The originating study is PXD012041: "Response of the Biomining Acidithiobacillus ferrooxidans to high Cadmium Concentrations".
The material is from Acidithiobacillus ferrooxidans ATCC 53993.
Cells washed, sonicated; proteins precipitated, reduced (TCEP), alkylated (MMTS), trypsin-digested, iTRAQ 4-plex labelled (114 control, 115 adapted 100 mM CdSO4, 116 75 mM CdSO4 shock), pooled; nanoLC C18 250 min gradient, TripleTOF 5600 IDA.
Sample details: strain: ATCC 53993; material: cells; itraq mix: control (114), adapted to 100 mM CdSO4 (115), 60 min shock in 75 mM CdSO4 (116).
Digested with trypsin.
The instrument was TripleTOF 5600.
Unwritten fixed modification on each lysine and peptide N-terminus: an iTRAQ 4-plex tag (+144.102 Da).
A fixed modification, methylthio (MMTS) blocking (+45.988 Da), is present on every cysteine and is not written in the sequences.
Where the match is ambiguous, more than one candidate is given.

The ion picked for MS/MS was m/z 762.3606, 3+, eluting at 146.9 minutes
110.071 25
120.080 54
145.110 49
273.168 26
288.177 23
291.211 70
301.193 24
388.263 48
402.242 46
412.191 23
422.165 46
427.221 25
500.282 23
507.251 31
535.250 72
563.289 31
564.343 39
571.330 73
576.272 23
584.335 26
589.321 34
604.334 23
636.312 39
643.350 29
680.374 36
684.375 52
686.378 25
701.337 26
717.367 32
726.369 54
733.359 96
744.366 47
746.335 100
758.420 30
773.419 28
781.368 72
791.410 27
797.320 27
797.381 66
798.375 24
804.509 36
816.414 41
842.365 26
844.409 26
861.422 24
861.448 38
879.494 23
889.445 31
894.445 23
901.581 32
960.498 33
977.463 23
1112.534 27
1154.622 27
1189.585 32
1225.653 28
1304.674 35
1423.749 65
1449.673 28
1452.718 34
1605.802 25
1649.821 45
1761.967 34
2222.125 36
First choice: QCLPNPWDDFAQNFQK (90%)
Mods: only the fixed ones | Theoretical neutral mass: 2284.0649 Da | Precursor error: -2.1 ppm | Share of listed intensity explained: 24% | Bonds covered: 7 of 15 | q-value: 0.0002 | Observed mass: 2284.060 Da
Explained peaks:
110.071 25 none
120.080 54 imm. F
145.110 49 cleaved tag
273.168 26 b1
288.177 23 none
291.211 70 y1
301.193 24 none
388.263 48 none
402.242 46 y2-NH3
412.191 23 none
422.165 46 b2
427.221 25 none
500.282 23 none
507.251 31 a3
535.250 72 b3
563.289 31 none
564.343 39 none
571.330 73 none
576.272 23 none
584.335 26 none
589.321 34 none
604.334 23 none
636.312 39 none
643.350 29 none
680.374 36 y4
684.375 52 none
686.378 25 none
701.337 26 none
717.367 32 none
726.369 54 none
733.359 96 none
744.366 47 none
746.335 100 b5
758.420 30 none
773.419 28 none
781.368 72 none
791.410 27 y5-NH3
797.320 27 none
797.381 66 none
798.375 24 none
804.509 36 none
816.414 41 none
842.365 26 none
844.409 26 none
861.422 24 none
861.448 38 none
879.494 23 y6
889.445 31 none
894.445 23 none
901.581 32 none
960.498 33 none
977.463 23 none
1112.534 27 none
1154.622 27 none
1189.585 32 none
1225.653 28 none
1304.674 35 none
1423.749 65 none
1449.673 28 none
1452.718 34 none
1605.802 25 none
1649.821 45 none
1761.967 34 none
2222.125 36 none